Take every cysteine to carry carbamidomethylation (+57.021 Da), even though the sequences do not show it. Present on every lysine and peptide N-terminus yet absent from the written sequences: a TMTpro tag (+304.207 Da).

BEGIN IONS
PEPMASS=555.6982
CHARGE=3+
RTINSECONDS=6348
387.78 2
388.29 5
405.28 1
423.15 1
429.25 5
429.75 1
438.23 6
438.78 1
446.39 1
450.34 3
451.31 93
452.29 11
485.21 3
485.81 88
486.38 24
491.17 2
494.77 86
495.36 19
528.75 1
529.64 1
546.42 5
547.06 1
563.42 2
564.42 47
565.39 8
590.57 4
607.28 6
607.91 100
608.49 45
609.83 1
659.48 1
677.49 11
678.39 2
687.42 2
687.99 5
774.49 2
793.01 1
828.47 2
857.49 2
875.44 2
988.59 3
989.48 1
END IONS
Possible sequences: {"AADLVTLLLK": 0.99}
Modifications: only the fixed ones; Calculated monoisotopic mass: 1664.0733 Da; Precursor error: -0.3 ppm; Source protein: Helicase-like (KY5_6034, A0A291QHH6); Position in protein: 423-432; Stretches of unproven order: A1-T6
Fragment matches:
y1: 451.31
y2: 564.42
y3: 677.49
b6 2+: 438.23
b7: 988.59
b7 2+: 494.77
b9 2+: 607.91
y2-H2O: 546.42
b6-H2O: 857.49
b7-H2O 2+: 485.81
y1 isotope: 452.29
y2 isotope: 565.39
y3 isotope: 678.39
b7 isotope: 989.48

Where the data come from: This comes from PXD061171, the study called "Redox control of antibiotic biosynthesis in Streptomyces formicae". Source species: Streptomyces formicae. Experimental condition: material: whole-cell biomass; medium: SFM agar; time: 5 days growth. Digestion of the proteins employed trypsin. Fragmentation was carried out by CID, with Orbitrap Eclipse as the instrument. Fragment m/z values are accurate only to about 0.5.